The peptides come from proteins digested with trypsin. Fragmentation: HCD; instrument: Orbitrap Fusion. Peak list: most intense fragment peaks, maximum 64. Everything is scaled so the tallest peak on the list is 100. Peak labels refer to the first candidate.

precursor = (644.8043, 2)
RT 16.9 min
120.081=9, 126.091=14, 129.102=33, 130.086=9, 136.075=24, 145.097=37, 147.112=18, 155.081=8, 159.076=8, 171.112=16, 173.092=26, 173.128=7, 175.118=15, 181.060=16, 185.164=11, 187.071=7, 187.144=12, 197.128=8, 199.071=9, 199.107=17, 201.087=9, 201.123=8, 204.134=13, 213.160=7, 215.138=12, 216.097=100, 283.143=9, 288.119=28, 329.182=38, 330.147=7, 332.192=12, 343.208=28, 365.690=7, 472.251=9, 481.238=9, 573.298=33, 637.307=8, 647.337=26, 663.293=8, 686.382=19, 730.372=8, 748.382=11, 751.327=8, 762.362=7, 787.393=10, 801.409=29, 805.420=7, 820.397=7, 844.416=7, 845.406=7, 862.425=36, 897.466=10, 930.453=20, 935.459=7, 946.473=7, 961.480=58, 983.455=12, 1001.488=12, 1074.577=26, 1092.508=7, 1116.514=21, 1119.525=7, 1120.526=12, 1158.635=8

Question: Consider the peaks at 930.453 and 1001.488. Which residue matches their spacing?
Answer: Taking the difference yields 71.035, in agreement with alanine (A), residue mass 71.037.

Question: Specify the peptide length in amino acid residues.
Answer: Residues: 12.

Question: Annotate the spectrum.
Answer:
y1 175.118
y3 343.208
y4 472.251
y5 573.298
y6 686.382
y7 801.409
y8 930.453
y9 1001.488
y10 1116.514
b2 173.092
b3 288.119
b2-H2O 155.081
a2 145.097

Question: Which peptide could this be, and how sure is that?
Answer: TADAEDITEPAR (confident)

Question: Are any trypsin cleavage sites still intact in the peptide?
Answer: Zero missed sites.